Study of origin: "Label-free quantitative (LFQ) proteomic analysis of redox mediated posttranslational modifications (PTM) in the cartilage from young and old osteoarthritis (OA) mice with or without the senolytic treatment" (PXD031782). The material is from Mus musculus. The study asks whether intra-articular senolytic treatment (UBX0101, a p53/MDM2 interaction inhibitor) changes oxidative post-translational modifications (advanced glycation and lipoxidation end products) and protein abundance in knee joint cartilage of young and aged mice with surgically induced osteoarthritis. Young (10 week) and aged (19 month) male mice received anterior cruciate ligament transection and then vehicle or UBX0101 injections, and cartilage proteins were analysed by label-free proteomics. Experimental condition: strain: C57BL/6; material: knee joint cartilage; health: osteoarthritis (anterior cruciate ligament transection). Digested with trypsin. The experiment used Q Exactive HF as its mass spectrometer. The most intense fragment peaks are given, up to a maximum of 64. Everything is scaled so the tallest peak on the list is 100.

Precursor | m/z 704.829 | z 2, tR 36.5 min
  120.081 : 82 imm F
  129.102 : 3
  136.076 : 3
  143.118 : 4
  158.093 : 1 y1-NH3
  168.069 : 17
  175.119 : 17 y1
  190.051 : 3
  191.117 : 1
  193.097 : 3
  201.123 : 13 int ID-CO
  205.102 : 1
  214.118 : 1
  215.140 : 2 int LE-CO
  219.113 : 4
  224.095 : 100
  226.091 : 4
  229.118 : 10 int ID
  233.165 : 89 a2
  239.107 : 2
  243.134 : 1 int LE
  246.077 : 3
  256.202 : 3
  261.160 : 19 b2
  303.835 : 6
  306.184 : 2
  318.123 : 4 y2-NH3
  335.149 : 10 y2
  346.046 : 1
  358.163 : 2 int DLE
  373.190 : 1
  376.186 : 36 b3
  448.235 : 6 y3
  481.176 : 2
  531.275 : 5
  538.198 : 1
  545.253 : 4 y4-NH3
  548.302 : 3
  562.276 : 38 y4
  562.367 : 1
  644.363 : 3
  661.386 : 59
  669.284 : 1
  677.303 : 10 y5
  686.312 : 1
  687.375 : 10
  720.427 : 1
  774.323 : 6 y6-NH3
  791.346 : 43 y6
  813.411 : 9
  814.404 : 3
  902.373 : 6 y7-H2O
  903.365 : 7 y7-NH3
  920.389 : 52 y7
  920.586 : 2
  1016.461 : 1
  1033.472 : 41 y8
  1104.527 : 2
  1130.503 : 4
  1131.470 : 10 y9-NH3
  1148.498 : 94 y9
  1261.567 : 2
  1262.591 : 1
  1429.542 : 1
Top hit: FIDLENDNLC[+57.0215]R - 99%
Mods: carbamidomethylation on C10
Molecular formula: C59H93N17O21S
Calculated mass: 1407.6453 Da
Explained intensity: 69%
Backbone bonds with an ion: 9 of 10
Species: Mus musculus
Order not fixed by the main ion series: F1-I2